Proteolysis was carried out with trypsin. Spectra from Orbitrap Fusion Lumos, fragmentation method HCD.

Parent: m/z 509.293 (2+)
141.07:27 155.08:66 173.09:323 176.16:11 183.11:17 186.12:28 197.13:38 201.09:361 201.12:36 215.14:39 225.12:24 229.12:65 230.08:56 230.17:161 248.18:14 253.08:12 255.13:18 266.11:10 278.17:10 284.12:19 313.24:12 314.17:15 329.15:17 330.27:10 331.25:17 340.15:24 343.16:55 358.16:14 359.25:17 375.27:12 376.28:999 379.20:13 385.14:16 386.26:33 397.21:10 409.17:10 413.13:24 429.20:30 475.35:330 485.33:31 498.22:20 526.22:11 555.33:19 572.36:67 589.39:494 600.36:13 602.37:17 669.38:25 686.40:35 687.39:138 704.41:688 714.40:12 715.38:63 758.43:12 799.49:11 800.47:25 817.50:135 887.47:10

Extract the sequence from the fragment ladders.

The precursor at m/z 509.293, charge 2+, has a neutral mass of 1016.571 Da.

y series, read from the C-terminus, starting from water plus a proton (19.018):
y1 376.28: +357.26 = K(+229.16)
y2 475.35: +99.07 = V
y3 589.39: +114.04 = N
y4 704.41: +115.02 = D
y5 817.50: +113.09 = L/I
From the last y ion to the whole peptide (MH+): 200.08 = a gap consistent with A + E

Start at 1.007 (a proton) and follow the b series from the N-terminus:
b2 201.09: +200.08 = a gap consistent with A + E
b3 314.17: +113.08 = L/I
b4 429.20: +115.03 = D
Between the last b ion and the whole peptide (MH+ - H2O): 570.37 = a gap of unknown composition

Together the steps give [200.08]LDNVK[TMT6plex], with each open stretch written as its mass. Each L may be isoleucine.

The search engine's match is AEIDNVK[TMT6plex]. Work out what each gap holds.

Gap 200.08 -> AE (200.080)
Whole peptide: calculated 1016.571 Da, measured 1016.571.

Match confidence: very strong
Peak assignments: 376.28 y1 | 475.35 y2 | 589.39 y3 | 704.41 y4 | 817.50 y5 | 201.09 b2 | 314.17 b3 | 429.20 b4 | 359.25 y1-NH3 | 572.36 y3-NH3 | 686.40 y4-H2O | 687.39 y4-NH3 | 799.49 y5-H2O | 800.47 y5-NH3 | 526.22 b5-NH3 | 173.09 a2 | 201.12 ID-CO internal | 229.12 ID internal | 230.08 DN internal | 329.15 DNV internal | 340.15 EID-H2O internal | 343.16 IDN internal | 358.16 EID internal | 230.17 intact tag